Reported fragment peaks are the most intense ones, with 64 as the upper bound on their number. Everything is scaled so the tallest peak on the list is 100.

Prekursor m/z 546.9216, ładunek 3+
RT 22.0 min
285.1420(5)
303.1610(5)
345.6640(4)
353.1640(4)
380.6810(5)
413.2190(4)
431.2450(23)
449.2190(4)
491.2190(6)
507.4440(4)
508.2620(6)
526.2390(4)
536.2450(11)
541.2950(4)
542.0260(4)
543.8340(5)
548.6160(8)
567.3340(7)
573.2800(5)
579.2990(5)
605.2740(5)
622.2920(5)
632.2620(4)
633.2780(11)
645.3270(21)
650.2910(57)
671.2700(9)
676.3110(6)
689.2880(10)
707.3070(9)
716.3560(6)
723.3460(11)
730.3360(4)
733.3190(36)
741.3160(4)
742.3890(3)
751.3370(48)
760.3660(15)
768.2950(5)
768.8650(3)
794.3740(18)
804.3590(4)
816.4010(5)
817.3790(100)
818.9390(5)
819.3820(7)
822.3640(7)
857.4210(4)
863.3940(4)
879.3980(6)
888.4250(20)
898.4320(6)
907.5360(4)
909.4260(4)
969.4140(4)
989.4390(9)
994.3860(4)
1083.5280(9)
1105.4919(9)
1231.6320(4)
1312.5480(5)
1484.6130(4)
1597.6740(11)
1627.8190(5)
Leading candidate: YRESNTAGN[+0.9840]DVFHK
Assignment confidence: confident, 98%
Lower-ranked matches: none in contention
Mods: deamidation on N9
Theoretical neutral mass: 1637.7434 Da
Bonds covered: 8 of 13
Interpreted peaks:
431.2450,y3
645.3270,y5
760.3660,y6
380.6810,y6^2+
817.3790,y7
888.4250,y8
449.2190,b3
536.2450,b4
650.2910,b5
751.3370,b6
822.3640,b7
879.3980,b8
733.3190,b6-H2O
804.3590,b7-H2O
622.2920,a5
723.3460,a6

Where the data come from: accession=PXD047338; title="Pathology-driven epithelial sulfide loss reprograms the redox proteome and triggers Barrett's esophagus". This sample is of Homo sapiens origin. Proteolysis: trypsin. Measured on timsTOF Pro 2.